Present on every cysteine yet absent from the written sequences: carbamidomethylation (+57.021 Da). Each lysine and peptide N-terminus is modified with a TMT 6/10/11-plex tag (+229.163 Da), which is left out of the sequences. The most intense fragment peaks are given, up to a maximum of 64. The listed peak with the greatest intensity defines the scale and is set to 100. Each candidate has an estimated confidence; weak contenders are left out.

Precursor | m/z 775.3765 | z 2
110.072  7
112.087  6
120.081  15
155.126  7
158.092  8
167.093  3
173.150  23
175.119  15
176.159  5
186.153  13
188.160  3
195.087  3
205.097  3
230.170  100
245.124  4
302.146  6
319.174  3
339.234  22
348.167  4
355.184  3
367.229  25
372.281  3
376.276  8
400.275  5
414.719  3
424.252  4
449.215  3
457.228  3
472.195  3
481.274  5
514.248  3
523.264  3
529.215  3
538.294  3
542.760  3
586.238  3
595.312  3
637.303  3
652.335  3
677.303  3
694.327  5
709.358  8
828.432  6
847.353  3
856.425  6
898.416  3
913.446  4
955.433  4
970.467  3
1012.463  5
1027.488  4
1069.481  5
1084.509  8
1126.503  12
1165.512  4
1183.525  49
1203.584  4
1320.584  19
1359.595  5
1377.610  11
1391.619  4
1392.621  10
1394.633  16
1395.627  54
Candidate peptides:
1) HGGGGGGFGGGGFGSR (confidence 0.99)
PTMs: only the fixed ones | Molecular formula: C63[13C]4H97N22[15N]O20 | Calculated monoisotopic mass: 1548.7385 Da | Precursor neutral mass: 1548.738 Da
Ion assignments: 175.12 y1 +R, 319.17 y3 +GS, 523.26 y5 +GF, 637.30 y7 +GG, 694.33 y8 +G, 898.42 y10 +GF, 955.43 y11 +G, 1012.46 y12 +G, 1069.48 y13 +G, 1126.50 y14 +G, 1183.53 y15 +G, 367.23 b1 +H, 424.25 b2 +G, 481.27 b3 +G, 538.29 b4 +G, 595.31 b5 +G, 652.34 b6 +G, 709.36 b7 +G, 856.43 b8 +F, 913.45 b9 +G, 457.23 b9^2, 970.47 b10 +G, 1027.49 b11 +G, 514.25 b11^2, 1084.51 b12 +G, 542.76 b12^2, 158.09 y1-NH3, 245.12 y2-NH3, 302.15 y3-NH3, 449.22 y4-NH3, 677.30 y8-NH3, 1165.51 y15-H2O, 339.23 a1, 828.43 a8, 205.10 int GF, 110.07 imm. H, 112.09 imm. R-NH3, 120.08 imm. F, 230.17 intact tag

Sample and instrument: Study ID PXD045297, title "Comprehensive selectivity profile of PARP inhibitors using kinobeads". The material is from Homo sapiens. Conditions of this sample: material: lysate mix of HEK293, K-562, HepG2 cells and placenta; method: kinobeads pull-down, TMT labelled. Cleaved with trypsin.